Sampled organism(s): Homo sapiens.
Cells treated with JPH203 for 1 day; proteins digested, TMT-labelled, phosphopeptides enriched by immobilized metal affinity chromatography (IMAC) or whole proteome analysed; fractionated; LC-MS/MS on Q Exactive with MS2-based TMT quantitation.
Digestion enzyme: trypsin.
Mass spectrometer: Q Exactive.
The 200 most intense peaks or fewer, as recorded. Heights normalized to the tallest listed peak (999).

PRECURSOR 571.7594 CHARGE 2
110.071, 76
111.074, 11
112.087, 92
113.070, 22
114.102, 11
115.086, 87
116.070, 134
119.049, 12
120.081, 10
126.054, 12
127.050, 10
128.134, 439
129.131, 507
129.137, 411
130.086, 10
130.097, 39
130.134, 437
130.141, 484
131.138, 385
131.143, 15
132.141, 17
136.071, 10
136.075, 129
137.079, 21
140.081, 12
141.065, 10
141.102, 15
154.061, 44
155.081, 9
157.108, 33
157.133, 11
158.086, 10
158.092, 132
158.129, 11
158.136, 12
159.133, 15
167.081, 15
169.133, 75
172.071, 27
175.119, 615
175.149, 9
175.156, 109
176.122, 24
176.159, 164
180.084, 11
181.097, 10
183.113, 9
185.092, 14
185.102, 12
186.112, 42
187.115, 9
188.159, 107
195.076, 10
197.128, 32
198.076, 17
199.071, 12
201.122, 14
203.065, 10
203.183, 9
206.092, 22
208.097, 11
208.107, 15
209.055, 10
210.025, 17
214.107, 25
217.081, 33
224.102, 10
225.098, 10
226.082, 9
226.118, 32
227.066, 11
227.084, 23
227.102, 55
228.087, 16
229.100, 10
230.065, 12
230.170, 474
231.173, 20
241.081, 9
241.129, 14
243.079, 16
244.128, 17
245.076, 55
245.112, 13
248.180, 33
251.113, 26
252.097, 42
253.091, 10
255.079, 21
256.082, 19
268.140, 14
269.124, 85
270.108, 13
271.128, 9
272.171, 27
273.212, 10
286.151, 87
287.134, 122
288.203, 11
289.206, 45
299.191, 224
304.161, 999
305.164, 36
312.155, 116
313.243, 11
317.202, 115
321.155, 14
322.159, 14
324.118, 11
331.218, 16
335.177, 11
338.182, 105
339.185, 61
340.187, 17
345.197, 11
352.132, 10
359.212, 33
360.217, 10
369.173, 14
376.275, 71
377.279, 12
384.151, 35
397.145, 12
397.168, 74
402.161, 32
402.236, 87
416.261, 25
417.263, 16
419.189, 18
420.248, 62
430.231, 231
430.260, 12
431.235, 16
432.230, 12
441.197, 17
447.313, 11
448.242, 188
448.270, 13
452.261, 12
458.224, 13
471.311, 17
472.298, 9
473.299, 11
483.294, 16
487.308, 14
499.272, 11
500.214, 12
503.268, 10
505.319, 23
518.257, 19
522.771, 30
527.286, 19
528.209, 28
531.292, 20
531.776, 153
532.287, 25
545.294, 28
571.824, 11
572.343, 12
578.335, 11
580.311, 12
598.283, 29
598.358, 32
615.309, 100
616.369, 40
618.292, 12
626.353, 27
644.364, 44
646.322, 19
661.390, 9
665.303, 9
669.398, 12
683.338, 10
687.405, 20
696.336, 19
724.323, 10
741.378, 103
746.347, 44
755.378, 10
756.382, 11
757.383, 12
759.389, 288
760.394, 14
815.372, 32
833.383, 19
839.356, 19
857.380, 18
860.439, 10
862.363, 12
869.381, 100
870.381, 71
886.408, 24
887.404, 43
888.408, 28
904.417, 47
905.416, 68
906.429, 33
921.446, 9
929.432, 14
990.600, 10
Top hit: (tmt)-S(ph)MPVDER (99%)
Modified residues: a TMT 6/10/11-plex tag on the N-terminus and phosphorylation on S1; Molecular formula: C41[13C]4H77N11[15N]O18PS; Precursor mass error: +0.1 ppm; Bonds covered: 6 of 6; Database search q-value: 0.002; Protein match: GTP-binding protein RAD (RRAD, P55042); Precursor neutral mass: 1141.504 Da
Fragment annotation: 175.12 is y1 | 304.16 is y2 | 419.19 is y3 | 518.26 is y4 | 615.31 is y5 | 746.35 is y6 | 397.17 is b1 | 528.21 is b2 | 724.32 is b4 | 839.36 is b5 | 157.11 is y1-H2O | 158.09 is y1-NH3 | 286.15 is y2-H2O | 287.13 is y2-NH3 | 402.16 is y3-NH3 | 598.28 is y5-NH3 | 430.23 is b2-H3PO4 | 527.29 is b3-H3PO4 | 626.35 is b4-H3PO4 | 741.38 is b5-H3PO4 | 369.17 is a1 | 500.21 is a2 | 696.34 is a4 | 522.77 is precursor-H3PO4++ | 312.16 is int. PVD | 441.20 is int. PVDE | 112.09 is imm. R-NH3 | 230.17 is whole tag | 128.13 is tag reporter | 129.13 is tag reporter | 129.14 is tag reporter | 130.13 is tag reporter | 130.14 is tag reporter | 131.14 is tag reporter | 131.14 is tag reporter | 132.14 is tag reporter isotope | 176.12 is y1 isotope | 231.17 is whole tag isotope | 305.16 is y2 isotope | 431.24 is b2-H3PO4 isotope